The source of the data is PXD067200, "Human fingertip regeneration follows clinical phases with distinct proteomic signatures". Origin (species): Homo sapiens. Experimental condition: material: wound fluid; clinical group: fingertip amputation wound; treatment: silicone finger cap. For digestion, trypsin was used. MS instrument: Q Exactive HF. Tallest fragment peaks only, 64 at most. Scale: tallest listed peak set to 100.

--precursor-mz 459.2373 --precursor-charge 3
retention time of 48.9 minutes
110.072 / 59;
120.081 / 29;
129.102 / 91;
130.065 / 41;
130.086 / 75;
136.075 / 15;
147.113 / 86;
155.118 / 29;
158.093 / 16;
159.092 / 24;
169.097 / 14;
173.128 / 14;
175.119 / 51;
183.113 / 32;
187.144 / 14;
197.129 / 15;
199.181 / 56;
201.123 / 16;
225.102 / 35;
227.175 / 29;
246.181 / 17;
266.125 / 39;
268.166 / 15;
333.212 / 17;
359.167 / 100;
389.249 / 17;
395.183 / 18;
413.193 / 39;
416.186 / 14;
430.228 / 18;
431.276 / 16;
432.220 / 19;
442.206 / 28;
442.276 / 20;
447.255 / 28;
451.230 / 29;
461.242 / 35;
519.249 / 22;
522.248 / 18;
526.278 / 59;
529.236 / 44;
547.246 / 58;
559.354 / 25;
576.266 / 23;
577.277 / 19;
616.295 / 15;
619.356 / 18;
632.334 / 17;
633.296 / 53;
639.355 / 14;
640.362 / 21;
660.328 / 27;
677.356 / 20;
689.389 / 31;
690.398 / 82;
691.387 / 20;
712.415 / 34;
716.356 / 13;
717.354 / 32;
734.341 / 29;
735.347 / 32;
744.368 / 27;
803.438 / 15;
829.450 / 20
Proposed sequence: RSDTSLT(-18.01)WNSVK
Confidence in the match: fairly high
Modifications: dehydration on T7; Elemental formula: C59H94N18O20; Monoisotopic mass: 1374.6892 Da; Mass error: +0.6 ppm; Source protein: Lactotransferrin (LTF, P02788); Organism: Homo sapiens; Precursor neutral mass: 1374.690 Da; Order not shown by the fragments: R1-D3, T4-S5, T7-W8
Labelled peaks: 129.102 (y1-H2O) | 130.086 (y1-NH3) | 147.113 (y1) | 159.092 (immonium W) | 246.181 (y2) | 333.212 (y3) | 359.167 (b3) | 430.228 (y4-NH3) | 442.206 (b4-H2O) | 447.255 (y4) | 519.249 (a5) | 522.248 (b9^2) | 529.236 (b5-H2O) | 547.246 (b5) | 632.334 (a6) | 660.328 (b6) | 829.450 (y7)